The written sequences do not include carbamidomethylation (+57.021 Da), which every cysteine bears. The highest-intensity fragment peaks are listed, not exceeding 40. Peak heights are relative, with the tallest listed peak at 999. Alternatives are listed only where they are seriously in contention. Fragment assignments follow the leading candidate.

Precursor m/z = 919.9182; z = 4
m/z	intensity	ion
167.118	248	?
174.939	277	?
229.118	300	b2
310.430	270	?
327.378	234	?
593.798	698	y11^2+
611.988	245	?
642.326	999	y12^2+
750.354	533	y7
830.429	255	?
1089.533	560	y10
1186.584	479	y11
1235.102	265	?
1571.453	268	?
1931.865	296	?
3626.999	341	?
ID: DLGEFESCFTFACPKFLSPCPPPIEPGSNYGR (60%)

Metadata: Species of origin: Trichoplusia ni. Sample details: strain: High Five cells; material: purified recombinant human UBR4/KCMF1/CALM1 complex with copurified insect proteins; extract: HisTrap affinity and size-exclusion purification. Proteins were digested with Asp-N. MS/MS on Orbitrap Exploris 480, fragmentation by HCD.